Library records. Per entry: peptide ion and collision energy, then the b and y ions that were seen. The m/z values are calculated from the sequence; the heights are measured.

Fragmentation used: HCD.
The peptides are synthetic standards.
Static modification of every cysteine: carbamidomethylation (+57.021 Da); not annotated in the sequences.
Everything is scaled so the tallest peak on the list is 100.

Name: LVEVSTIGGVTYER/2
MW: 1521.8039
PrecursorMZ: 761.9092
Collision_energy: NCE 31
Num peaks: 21
175.119 10 y1+
213.160 53 b2+
304.162 3 y2+
342.202 54 b3+
441.271 11 b4+
447.738 1 y8++
467.225 4 y3+
498.261 1 y9++
528.303 2 b5+
568.273 11 y4+
629.350 2 b6+
667.341 4 y5+
724.362 21 y6+
742.435 1 b7+
781.384 100 y7+
894.468 32 y8+
995.516 31 y9+
1082.548 73 y10+
1181.616 25 y11+
1310.659 28 y12+
1409.727 1 y13+

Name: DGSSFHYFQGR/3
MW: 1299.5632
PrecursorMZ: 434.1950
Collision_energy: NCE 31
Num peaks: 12
173.056 25 b2+
175.119 21 y1+
232.140 10 y2+
360.199 17 y3+
404.198 75 y6++
477.733 29 y7++
507.267 56 y4+
521.249 33 y8++
564.765 33 y9++
593.275 46 y10++
670.331 100 y5+
807.390 25 y6+

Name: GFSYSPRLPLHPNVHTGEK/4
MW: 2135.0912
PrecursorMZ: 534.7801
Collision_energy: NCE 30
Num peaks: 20
147.113 8 y1+
205.097 12 b2+
292.129 1 b3+
333.177 2 y3+
434.225 3 y4+
441.227 28 y8++
503.261 1 b9++
509.757 4 y9++
532.299 1 y14+++
561.309 6 y15+++
571.283 4 y5+
615.664 13 y16+++
644.674 100 y17+++
670.352 3 y6+
671.367 1 y12++
784.395 4 y7+
797.944 4 y14++
841.460 4 y15++
881.448 23 y8+
902.468 1 b16++

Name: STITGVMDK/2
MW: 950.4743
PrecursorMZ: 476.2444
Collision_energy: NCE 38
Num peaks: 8
147.113 100 y1+
189.087 44 b2+
262.140 40 y2+
393.180 48 y3+
492.249 13 y4+
549.270 34 y5+
650.318 52 y6+
763.402 13 y7+

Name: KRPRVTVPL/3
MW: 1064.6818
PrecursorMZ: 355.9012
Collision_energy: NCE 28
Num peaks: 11
132.102 1 y1+
191.632 1 b3++
229.155 22 y2+
269.682 1 b4++
285.203 1 b2+
319.216 1 b5++
369.740 20 b6++
419.275 100 b7++
467.801 1 b8++
538.357 1 b4+
738.473 1 b6+

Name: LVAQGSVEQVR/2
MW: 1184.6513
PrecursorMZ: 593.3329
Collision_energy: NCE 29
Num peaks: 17
175.119 12 y1+
213.160 60 b2+
274.187 5 y2+
284.197 15 b3+
402.246 9 y3+
412.255 7 b4+
451.738 11 y8++
469.277 3 b5+
487.257 25 y9++
531.289 19 y4+
536.791 6 y10++
630.357 15 y5+
717.389 17 y6+
774.410 100 y7+
902.469 28 y8+
973.506 79 y9+
1072.575 2 y10+